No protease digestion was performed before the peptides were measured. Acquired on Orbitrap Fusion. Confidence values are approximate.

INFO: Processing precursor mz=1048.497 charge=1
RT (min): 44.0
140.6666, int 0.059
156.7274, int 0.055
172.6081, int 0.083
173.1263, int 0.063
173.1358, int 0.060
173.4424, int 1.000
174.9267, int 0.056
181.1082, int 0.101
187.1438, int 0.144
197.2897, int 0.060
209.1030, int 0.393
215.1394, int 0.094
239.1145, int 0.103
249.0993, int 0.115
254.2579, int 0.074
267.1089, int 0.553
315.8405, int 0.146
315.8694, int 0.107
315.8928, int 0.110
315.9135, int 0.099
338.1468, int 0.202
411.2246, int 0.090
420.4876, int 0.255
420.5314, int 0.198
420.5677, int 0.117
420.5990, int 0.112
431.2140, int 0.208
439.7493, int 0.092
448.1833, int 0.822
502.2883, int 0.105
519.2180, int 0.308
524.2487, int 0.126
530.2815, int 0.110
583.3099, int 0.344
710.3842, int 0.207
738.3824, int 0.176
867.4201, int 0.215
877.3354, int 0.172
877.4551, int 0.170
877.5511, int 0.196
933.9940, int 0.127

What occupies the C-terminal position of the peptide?
Y (tyrosine).

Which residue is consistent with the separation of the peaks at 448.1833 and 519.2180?
Between the peaks lies a gap of 71.0347, matching alanine (A), for which the residue mass is 71.0371.

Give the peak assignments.
m/z 448.1833: y3
m/z 583.3099: b6-H2O
m/z 519.2180: y4
m/z 867.4201: b8
m/z 431.2140: b4
m/z 710.3842: a7
m/z 338.1468: int. AHE
m/z 738.3824: b7
m/z 187.1438: a2
m/z 530.2815: b5
m/z 502.2883: a5
m/z 215.1394: b2

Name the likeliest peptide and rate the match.
* TLTDVAHEY	99%

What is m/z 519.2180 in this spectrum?
The ion y4 accounts for m/z 519.2180: the last 4 residues (AHEY), charge 1+.